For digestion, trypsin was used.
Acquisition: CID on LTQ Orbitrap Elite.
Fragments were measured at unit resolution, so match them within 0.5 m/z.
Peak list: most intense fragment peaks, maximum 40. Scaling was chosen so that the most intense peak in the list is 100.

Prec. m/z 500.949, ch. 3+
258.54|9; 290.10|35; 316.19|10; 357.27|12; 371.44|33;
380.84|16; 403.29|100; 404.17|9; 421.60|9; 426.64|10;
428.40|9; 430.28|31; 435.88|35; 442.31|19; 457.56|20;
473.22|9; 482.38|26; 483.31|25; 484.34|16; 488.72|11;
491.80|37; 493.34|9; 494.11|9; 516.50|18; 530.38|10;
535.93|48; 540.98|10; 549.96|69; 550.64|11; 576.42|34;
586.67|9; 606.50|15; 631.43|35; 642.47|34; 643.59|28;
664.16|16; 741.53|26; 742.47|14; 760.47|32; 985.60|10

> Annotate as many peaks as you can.
290.10 (y2) | 403.29 (y3) | 516.50 (y4) | 631.43 (y5) | 760.47 (y6) | 380.84 (y6(2+)) | 430.28 (y7(2+)) | 530.38 (y9(2+)) | 442.31 (b4) | 642.47 (b6) | 741.53 (b7) | 371.44 (b7(2+)) | 435.88 (b8(2+)) | 985.60 (b9) | 493.34 (b9(2+)) | 549.96 (b10(2+)) | 606.50 (b11(2+)) | 664.16 (b12(2+)) | 540.98 (b10-18(2+)) | 404.17 (y3 isotope) | 742.47 (b7 isotope)

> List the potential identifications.
AKLESLVEDLIDR
Estimated confidence: secure, 99%

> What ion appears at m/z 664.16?
At m/z 664.16: b12(2+), corresponding to the first 12 residues (AKLESLVEDLID), charge 2+.